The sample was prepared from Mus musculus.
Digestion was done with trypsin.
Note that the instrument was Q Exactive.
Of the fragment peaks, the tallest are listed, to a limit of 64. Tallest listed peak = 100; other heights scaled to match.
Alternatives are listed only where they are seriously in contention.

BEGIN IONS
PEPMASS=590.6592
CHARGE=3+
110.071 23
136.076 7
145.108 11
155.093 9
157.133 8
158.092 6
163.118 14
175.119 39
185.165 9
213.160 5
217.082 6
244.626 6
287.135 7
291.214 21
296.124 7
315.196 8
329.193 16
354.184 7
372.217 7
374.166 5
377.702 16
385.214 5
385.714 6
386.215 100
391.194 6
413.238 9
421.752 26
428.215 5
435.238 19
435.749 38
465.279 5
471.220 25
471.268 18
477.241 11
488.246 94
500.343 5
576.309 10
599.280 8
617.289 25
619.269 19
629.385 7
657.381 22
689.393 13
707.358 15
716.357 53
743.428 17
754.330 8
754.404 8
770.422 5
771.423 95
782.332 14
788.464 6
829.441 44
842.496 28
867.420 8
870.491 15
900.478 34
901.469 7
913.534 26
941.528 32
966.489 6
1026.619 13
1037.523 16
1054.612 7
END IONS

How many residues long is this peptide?
15 residues.

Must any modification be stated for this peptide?
Yes, the peptide is modified: an iTRAQ 4-plex tag on the N-terminus.

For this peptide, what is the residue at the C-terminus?
R, arginine.

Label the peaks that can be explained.
175.119 y1 +R; 391.194 y3 +SE; 488.246 y4 +P; 244.626 y4²⁺; 617.289 y5 +E; 716.357 y6 +V; 829.441 y7 +I; 900.478 y8 +A; 657.381 b5; 329.193 b5²⁺; 771.423 b6 +N; 386.215 b6²⁺; 870.491 b7 +V; 435.749 b7²⁺; 941.528 b8 +A; 471.268 b8²⁺; 1054.612 b9 +I; 158.092 y1-NH3; 287.135 y2-NH3; 374.166 y3-NH3; 471.220 y4-NH3; 599.280 y5-H2O; 377.702 b6-NH3²⁺; 629.385 a5; 743.428 a6; 842.496 a7; 913.534 a8; 1026.619 a9; 185.165 internal IV-CO; 213.160 internal IV; 217.082 internal SE; 413.238 internal AIVE; 145.108 whole tag

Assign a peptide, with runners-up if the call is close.
* [+144.1021]-RVGAENVAIVEPSER (prob. 0.99)

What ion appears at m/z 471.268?
m/z 471.268 represents b8²⁺, namely the first 8 residues (RVGAENVA), charge 2+.

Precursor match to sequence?
A theoretical m/z of 590.6591 puts the error at +0.2 ppm.